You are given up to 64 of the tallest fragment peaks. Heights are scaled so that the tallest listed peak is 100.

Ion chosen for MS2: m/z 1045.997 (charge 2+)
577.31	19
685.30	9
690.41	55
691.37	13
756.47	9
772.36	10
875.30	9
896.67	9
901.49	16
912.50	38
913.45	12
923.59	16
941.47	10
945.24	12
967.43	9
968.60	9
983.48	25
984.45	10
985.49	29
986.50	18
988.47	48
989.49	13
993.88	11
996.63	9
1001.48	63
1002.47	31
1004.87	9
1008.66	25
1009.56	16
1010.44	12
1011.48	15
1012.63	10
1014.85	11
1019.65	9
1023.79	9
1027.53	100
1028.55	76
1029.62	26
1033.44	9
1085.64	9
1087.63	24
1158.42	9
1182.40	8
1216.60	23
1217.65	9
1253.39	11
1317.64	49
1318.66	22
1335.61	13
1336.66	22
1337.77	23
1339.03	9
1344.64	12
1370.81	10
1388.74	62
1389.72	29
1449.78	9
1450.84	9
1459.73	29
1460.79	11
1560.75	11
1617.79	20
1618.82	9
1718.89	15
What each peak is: 772.36 (y6) | 901.49 (y7) | 988.47 (y8) | 1087.63 (y9) | 1216.60 (y10) | 1317.64 (y11) | 1388.74 (y12) | 1459.73 (y13) | 1560.75 (y14) | 1617.79 (y15) | 1718.89 (y16) | 685.30 (b8-H2O) | 756.47 (b9-H2O) | 1085.64 (b12-H2O) | 1217.65 (y10 M+1) | 1318.66 (y11 M+1) | 1389.72 (y12 M+1) | 1460.79 (y13 M+1) | 1618.82 (y15 M+1)
Match: LAGMTGTAATEVSEFDSIYK
P(correct): 99%
Elemental formula: C91H143N21O33S
Share of listed intensity explained: 32%
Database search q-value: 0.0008
Source protein: Protein translocase subunit SecA (CHLRE_12g517900v5, A0A2K3D3X9)
Species: Chlamydomonas reinhardtii
Order not shown by the fragments: L1-M4, F15-K20

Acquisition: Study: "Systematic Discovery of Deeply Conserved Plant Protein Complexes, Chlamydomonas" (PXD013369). The material is from Chlamydomonas reinhardtii. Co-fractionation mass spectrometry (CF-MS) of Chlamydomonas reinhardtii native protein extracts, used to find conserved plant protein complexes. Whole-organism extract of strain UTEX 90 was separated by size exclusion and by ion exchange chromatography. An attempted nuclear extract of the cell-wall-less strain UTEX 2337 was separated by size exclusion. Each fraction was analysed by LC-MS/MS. Sample conditions: run type: fraction series; material: whole cells; fraction: 50. Digested with trypsin. Tandem mass spectra were obtained by CID. The fragment scans are low resolution (about ±0.5 m/z).